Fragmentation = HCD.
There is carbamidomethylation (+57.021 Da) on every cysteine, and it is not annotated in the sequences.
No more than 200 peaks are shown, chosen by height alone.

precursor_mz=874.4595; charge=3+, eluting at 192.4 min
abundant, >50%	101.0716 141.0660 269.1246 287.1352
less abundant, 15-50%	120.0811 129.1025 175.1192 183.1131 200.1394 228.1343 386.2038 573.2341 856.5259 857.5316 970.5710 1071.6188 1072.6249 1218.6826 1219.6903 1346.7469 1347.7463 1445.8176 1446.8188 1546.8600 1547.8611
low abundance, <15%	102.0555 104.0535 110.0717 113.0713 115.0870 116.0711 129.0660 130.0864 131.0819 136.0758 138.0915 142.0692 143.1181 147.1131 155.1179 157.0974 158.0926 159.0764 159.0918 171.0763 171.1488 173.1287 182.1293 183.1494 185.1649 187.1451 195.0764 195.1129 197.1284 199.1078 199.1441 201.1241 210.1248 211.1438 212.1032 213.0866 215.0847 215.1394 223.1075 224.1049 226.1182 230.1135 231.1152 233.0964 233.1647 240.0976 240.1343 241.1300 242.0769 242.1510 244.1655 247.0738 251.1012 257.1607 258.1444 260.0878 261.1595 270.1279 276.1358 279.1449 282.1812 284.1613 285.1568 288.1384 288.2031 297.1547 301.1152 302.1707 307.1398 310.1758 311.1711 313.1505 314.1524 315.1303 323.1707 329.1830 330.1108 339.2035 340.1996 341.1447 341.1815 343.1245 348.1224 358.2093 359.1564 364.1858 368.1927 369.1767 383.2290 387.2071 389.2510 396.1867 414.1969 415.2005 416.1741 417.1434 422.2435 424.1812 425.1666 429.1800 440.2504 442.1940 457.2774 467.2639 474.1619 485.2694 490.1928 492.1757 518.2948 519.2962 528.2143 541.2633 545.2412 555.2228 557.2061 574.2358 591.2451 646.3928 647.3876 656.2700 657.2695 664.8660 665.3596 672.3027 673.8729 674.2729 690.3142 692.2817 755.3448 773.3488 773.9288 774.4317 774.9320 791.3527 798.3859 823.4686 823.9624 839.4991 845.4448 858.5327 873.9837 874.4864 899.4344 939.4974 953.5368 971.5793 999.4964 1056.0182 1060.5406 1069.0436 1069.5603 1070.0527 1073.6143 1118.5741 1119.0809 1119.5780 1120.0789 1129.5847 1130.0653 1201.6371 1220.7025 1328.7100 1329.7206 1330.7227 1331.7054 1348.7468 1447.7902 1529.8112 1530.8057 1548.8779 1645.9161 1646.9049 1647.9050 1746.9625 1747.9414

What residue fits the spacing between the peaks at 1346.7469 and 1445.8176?
Here the gap is 99.0707, a match for valine (V) with its residue mass of 99.0684.

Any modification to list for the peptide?
No modifications to list.

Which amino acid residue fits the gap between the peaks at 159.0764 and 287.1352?
Here the gap is 128.0588, a match for glutamine (Q) with its residue mass of 128.0586.

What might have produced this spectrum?
GTQVVGSDMTVTVQFTNPLKETLR, 0.99

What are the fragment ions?
| m/z | ion |
|---|---|
| 101.0716 | Imm-Q |
| 102.0555 | Imm-E |
| 104.0535 | Imm-M |
| 120.0811 | Imm-F |
| 129.1025 | int(VG-CO) |
| 131.0819 | a2 |
| 141.0660 | b2-H2O |
| 142.0692 | b2-H2O iso1 |
| 157.0974 | int(VG) |
| 158.0926 | y1-NH3 |
| 159.0764 | b2 |
| 171.1488 | int(VV-CO) |
| 173.1287 | int(TV-CO) |
| 175.1192 | y1 |
| 183.1131 | int(TV-H2O) |
| 183.1494 | int(PL-CO) |
| 187.1451 | int(TL-CO) |
| 197.1284 | int(TL-H2O) |
| 199.1441 | int(VV) |
| 200.1394 | int(QV-CO) |
| 201.1241 | int(TV) |
| 211.1438 | int(PL) |
| 212.1032 | int(NP) |
| 215.0847 | int(MT-H2O) |
| 215.1394 | int(TL) |
| 228.1343 | int(QV) |
| 230.1135 | int(TQ) |
| 231.1152 | int(TQ) iso1 |
| 233.0964 | int(MT) |
| 240.1343 | int(KE-H2O) |
| 242.0769 | int(GSD-H2O) |
| 247.0738 | int(DM) |
| 258.1444 | int(KE) |
| 260.0878 | int(GSD) |
| 269.1246 | b3-H2O |
| 270.1279 | b3-H2O iso1 |
| 276.1358 | int(QF) |
| 284.1613 | int(TVT-H2O) |
| 287.1352 | b3 |
| 288.1384 | b3 iso1 |
| 288.2031 | y2 |
| 302.1707 | int(TVT) |
| 311.1711 | int(TQV-H2O) |
| 313.1505 | int(TNP) |
| 329.1830 | int(TQV) |
| 330.1108 | int(DMT-H2O) |
| 348.1224 | int(DMT) |
| 358.2093 | a4 |
| 359.1564 | int(VGSD) |
| 368.1927 | b4-H2O |
| 369.1767 | b4-NH3 |
| 386.2038 | b4 |
| 387.2071 | b4 iso1 |
| 389.2510 | y3 |
| 457.2774 | a5 |
| 467.2639 | b5-H2O |
| 485.2694 | b5 |
| 518.2948 | y4 |
| 519.2962 | y4 iso1 |
| 646.3928 | y5 |
| 664.8660 | y11-H2O++ |
| 665.3596 | y11-NH3++ |
| 673.8729 | y11++ |
| 773.9288 | y13++ |
| 774.4317 | y13++ iso1 |
| 774.9320 | y13++ iso2 |
| 823.4686 | y14++ |
| 839.4991 | y7-NH3 |
| 856.5259 | y7 |
| 857.5316 | y7 iso1 |
| 858.5327 | y7 iso2 |
| 953.5368 | y8-NH3 |
| 970.5710 | y8 |
| 971.5793 | y8 iso1 |
| 1060.5406 | y19-NH3++ |
| 1069.0436 | y19++ |
| 1071.6188 | y9 |
| 1072.6249 | y9 iso1 |
| 1118.5741 | y20++ |
| 1119.0809 | y20++ iso1 |
| 1119.5780 | y20++ iso2 |
| 1120.0789 | y20++ iso3 |
| 1218.6826 | y10 |
| 1219.6903 | y10 iso1 |
| 1220.7025 | y10 iso2 |
| 1329.7206 | y11-NH3 |
| 1330.7227 | y11-NH3 iso1 |
| 1346.7469 | y11 |
| 1347.7463 | y11 iso1 |
| 1348.7468 | y11 iso2 |
| 1445.8176 | y12 |
| 1446.8188 | y12 iso1 |
| 1546.8600 | y13 |
| 1547.8611 | y13 iso1 |
| 1645.9161 | y14 |
| 1746.9625 | y15 |

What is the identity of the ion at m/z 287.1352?
Ion b3 is the peak at m/z 287.1352: the first 3 residues (GTQ), charge 1+.

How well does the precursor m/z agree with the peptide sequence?
That is an error of +1.4 ppm, since the calculated m/z is 874.4583.

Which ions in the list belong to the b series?
b2, b3, b4 and b5.